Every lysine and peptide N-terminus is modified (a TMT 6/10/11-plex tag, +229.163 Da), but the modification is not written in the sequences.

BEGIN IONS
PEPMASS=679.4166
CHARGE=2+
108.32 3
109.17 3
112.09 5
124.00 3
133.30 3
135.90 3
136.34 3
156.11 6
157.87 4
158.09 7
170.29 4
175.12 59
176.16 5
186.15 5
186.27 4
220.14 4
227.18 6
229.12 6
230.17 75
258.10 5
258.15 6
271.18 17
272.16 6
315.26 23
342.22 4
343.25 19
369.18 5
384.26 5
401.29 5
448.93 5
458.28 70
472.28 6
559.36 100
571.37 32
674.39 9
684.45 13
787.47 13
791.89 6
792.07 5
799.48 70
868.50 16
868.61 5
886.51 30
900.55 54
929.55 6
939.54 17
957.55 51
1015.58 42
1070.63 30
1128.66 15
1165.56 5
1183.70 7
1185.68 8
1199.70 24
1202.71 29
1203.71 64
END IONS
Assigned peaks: 175.12 -> y1 +R, 401.29 -> y3 +LL, 559.36 -> y5 +SA, 674.39 -> y6 +D, 787.47 -> y7 +L, 900.55 -> y8 +I, 1015.58 -> y9 +D, 343.25 -> b1 +I, 458.28 -> b2 +D, 571.37 -> b3 +I, 684.45 -> b4 +L, 799.48 -> b5 +D, 886.51 -> b6 +S, 957.55 -> b7 +A, 1070.63 -> b8 +L, 158.09 -> y1-NH3, 271.18 -> y2-NH3, 384.26 -> y3-NH3, 868.50 -> b6-H2O, 939.54 -> b7-H2O, 315.26 -> a1, 929.55 -> a7, 227.18 -> int IL, 229.12 -> int DI, 272.16 -> int SAL, 112.09 -> immonium R-NH3, 230.17 -> cleaved tag
Sequence: IDILDSALLR (99%)
PTMs: only the fixed ones
Backbone bonds with an ion: 9 of 9
From protein: Proteasome 26S subunit, ATPase 5 (PSMC5, A0A8P0TJF0)
Location: 298-307
Taxon: Canis lupus
Measured neutral mass: 1356.819 Da

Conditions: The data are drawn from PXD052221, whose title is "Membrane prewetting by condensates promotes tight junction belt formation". Derived from Canis lupus familiaris. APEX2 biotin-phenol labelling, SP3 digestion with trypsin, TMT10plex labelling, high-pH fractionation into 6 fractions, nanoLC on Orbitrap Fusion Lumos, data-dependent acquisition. Experimental condition: strain: MDCK-II. The protease used was trypsin. Which instrument? Orbitrap Fusion Lumos.